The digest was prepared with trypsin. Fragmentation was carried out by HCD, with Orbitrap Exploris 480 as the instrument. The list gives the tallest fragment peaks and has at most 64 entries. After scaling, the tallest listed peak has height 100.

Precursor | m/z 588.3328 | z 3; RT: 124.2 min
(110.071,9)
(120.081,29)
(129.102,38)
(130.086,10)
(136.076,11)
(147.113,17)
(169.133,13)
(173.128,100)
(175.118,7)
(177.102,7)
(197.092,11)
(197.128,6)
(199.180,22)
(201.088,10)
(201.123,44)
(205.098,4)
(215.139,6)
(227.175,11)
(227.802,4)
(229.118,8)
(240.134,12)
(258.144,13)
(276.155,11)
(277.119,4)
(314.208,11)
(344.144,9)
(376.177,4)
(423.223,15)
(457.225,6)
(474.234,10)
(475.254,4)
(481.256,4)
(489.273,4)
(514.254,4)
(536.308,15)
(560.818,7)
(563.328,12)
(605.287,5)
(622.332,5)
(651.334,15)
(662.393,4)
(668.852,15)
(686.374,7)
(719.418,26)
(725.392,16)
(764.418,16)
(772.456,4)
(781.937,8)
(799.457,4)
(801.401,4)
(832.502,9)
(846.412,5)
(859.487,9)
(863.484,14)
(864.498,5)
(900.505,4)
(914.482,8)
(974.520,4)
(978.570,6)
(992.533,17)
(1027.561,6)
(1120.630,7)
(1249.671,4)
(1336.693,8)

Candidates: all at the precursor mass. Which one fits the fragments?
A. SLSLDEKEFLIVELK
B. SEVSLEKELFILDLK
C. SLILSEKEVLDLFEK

Answer: C (SLILSEKEVLDLFEK).

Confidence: 0.99
Fragment annotation: 120.081 imm(F); 129.102 y1-H2O; 130.086 y1-NH3; 147.113 y1; 173.128 a2; 199.180 LI-CO internal; 201.123 b2; 227.175 LI internal; 229.118 EV internal; 258.144 y2-H2O; 276.155 y2; 277.119 FE internal; 314.208 b3; 423.223 y3; 489.273 LDLF internal; 536.308 y4; 560.818 y9++; 651.334 y5; 668.852 y11++; 725.392 y12++; 764.418 y6; 781.937 y13++; 863.484 y7; 900.505 b8; 974.520 y8-H2O; 992.533 y8; 1120.630 y9; 1249.671 y10; 1336.693 y11